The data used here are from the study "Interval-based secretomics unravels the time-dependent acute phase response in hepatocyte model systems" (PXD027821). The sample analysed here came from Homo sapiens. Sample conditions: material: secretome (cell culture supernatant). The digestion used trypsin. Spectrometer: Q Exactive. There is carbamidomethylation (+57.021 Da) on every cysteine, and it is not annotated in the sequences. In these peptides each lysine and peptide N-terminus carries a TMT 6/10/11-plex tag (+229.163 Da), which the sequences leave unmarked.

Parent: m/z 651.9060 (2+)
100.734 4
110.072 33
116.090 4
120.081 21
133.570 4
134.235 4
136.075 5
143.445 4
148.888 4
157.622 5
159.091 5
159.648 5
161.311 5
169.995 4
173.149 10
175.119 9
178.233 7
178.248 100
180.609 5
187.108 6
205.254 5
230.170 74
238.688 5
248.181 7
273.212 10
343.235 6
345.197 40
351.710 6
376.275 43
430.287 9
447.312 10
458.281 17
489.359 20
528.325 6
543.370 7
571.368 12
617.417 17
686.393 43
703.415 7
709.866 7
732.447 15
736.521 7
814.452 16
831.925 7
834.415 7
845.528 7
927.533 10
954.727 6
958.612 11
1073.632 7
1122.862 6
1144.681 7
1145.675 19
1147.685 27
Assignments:
  376.28 y1 +K
  489.36 y2 +L
  617.42 y3 +Q
  732.45 y4 +D
  845.53 y5 +L
  958.61 y6 +L
  345.20 b1 +D
  458.28 b2 +L
  571.37 b3 +L
  686.39 b4 +D
  814.45 b5 +Q
  927.53 b6 +L
  430.29 a2
  543.37 a3
  230.17 whole tag
Best candidate: DLLDQLK
Assignment confidence: 0.99
Precursor neutral mass: 1301.797 Da | Order taken from the database: none